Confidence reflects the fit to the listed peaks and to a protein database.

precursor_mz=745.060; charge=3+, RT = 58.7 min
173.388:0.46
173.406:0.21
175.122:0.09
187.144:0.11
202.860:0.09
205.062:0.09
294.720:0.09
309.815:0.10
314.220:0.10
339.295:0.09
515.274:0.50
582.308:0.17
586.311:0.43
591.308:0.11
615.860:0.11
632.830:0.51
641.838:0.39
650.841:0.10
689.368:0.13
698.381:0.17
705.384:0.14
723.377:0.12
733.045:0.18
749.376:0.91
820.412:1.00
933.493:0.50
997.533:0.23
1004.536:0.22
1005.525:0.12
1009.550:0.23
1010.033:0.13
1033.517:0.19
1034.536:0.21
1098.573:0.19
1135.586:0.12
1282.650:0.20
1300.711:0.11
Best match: LDVQ[Deamidated]RPSTVTTTLAYAPGWR [likely]
Explained peaks:
y1 +R: 175.122
y4 +PGW: 515.274
y5 +A: 586.311
y6 +Y: 749.376
y7 +A: 820.412
y8 +L: 933.493
y9 +T: 1034.536
y10 +T: 1135.586
b9: 997.533
b10 +T: 1098.573
b12^2 +TT: 650.841
b11-H2O^2: 591.308
b12-H2O: 1282.650
b12-H2O^2: 641.838
b13-H2O^2: 698.381

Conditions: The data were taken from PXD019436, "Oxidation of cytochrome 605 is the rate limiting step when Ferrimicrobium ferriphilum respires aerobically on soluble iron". Species of origin: Ferrimicrobium acidiphilum DSM 19497. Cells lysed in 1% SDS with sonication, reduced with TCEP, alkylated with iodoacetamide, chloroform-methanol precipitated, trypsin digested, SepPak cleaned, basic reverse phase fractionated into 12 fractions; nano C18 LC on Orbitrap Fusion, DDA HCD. Conditions of this sample: run type: fraction series; strain: DSM 19497; material: cells; fraction: basic reverse phase fraction 12. Digested with trypsin. The instrument was Orbitrap Fusion, and the fragmentation method was HCD.